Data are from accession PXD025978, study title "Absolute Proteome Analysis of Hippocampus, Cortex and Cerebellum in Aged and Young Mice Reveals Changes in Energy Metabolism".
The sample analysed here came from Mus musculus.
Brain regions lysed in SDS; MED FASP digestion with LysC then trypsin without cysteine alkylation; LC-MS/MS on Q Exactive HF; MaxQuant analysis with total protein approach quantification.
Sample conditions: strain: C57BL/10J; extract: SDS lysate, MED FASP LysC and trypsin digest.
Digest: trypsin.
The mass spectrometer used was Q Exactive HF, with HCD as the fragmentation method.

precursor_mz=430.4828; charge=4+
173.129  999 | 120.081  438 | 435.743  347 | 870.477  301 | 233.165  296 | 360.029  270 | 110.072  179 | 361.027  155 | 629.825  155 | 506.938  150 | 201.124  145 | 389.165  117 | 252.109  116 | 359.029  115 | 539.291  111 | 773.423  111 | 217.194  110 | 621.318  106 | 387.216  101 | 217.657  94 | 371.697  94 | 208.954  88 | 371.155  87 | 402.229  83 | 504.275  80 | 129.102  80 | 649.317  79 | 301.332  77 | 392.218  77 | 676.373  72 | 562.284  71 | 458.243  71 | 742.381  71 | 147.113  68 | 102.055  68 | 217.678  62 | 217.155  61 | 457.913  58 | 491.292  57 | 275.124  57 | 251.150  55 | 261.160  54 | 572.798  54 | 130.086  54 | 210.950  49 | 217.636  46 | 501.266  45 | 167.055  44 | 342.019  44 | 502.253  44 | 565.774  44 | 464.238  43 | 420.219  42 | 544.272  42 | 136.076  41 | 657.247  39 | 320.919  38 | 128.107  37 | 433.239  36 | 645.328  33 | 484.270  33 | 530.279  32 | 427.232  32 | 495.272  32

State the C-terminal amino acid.
Lysine, i.e. K.

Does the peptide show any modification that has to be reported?
No reportable modification.

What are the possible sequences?
SLFINHHPPGQTSRK (almost certain)

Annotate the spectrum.
110.072: imm. H
120.081: imm. F
129.102: y1-H2O
130.086: y1-NH3
147.113: y1
173.129: a2
201.124: b2
233.165: internal-LF-CO
252.109: internal-NH
261.160: internal-LF
275.124: internal-HH
387.216: y7²⁺
389.165: internal-NHH
420.219: y11³⁺
427.232: y8-NH3²⁺
435.743: y8²⁺
457.913: y12³⁺
491.292: y4
495.272: y9-H2O²⁺
502.253: internal-INHH
504.275: y9²⁺
506.938: y13³⁺
572.798: y10²⁺
621.318: y11-NH3²⁺
629.825: y11²⁺
676.373: y6
773.423: y7
870.477: y8